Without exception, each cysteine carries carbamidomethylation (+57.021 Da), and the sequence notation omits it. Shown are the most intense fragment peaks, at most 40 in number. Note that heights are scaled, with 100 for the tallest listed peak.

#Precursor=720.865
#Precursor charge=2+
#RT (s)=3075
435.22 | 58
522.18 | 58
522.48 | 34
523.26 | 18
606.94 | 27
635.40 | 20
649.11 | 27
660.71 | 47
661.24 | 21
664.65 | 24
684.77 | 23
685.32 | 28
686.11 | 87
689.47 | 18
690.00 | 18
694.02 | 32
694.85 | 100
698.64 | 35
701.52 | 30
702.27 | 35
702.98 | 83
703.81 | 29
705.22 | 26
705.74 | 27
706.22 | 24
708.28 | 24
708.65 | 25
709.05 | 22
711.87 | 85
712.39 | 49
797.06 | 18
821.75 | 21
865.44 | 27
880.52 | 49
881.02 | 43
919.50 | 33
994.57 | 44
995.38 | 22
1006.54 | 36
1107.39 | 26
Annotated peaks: 711.87 [precursor-H2O²⁺], 435.22 [y4], 522.18 [y5], 994.57 [y9], 1006.54 [b9], 919.50 [b8], 865.44 [y8], 1107.39 [y10], 705.22 [b6], 995.38 [y9 iso1], 635.40 [y6]
Sequence: GYLLEETLSSNSK (0.50); GYLIEETLSSNSK (0.50)

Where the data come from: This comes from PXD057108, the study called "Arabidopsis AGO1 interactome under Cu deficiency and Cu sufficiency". Species: Arabidopsis thaliana. Sample conditions: strain: Col-0; material: seedlings; time: 12 days growth; extract: Strep-Tactin affinity purification of TST-AGO1 complexes. Cleavage enzyme: trypsin. Acquisition: CID on Orbitrap Fusion. Fragment masses are of low resolution, good to about 0.5 m/z.